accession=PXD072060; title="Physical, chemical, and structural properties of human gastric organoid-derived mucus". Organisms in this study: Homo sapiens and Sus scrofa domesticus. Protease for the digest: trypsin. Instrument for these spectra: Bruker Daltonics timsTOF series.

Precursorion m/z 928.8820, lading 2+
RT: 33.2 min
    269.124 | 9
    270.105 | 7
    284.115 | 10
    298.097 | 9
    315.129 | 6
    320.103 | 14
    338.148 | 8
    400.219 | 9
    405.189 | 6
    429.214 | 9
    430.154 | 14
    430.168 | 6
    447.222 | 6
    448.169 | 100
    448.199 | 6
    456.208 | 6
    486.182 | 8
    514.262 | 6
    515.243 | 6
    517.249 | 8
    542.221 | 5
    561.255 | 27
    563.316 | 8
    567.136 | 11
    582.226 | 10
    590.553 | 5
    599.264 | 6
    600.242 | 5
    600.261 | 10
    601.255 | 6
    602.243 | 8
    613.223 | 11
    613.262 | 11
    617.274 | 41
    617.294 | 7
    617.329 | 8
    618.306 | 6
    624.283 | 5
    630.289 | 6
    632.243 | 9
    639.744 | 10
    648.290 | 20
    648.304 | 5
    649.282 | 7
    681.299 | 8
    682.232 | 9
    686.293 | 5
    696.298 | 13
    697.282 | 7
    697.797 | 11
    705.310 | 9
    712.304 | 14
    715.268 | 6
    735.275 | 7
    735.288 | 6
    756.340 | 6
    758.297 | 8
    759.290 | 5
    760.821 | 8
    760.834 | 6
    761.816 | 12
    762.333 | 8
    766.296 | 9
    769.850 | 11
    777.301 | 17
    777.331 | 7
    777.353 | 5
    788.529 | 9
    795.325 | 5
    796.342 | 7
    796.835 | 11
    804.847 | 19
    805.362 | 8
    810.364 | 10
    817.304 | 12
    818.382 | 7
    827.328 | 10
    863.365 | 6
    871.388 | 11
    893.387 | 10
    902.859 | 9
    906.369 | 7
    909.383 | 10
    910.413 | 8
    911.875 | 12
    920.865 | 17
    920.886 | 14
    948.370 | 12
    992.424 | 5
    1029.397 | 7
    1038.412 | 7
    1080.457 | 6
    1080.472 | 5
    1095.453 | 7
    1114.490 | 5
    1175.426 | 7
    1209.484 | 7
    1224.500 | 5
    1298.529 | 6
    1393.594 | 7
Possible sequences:
1. GQTC[Carbamidomethyl]GLC[Carbamidomethyl]GNFNSIQADD: 99%
Modified residues: carbamidomethylation on C4 and carbamidomethylation on C7
Formula: C73H113N23O30S2
Precursor mass error: +1.6 ppm
Cleavages seen: 8 of 16
Source protein: Mucin-5AC (MUC5AC, P98088)
Protein positions: 565-581
Organism: Homo sapiens
Precursor neutral mass: 1855.749 Da
Cleavage: one end was not made by the enzyme
Residues the ladder does not order: G1-L6, G8-N9, A15-D17
What each peak is:
- 269.12: b3-H2O
- 270.11: b3-NH3
- 315.13: internal QAD
- 320.10: y3
- 400.22: internal SIQA
- 430.15: y4-H2O
- 448.17: y4
- 486.18: b5-H2O
- 561.26: y5
- 599.26: b6-H2O
- 600.24: b6-NH3
- 617.27: b6
- 648.29: y6
- 759.29: b7-H2O
- 762.33: y7
- 777.30: b7
- 817.30: b8-NH3
- 909.38: y8
- 948.37: b9
- 1080.46: y10
- 1095.45: b10
- 1209.48: b11
- 1393.59: y13-NH3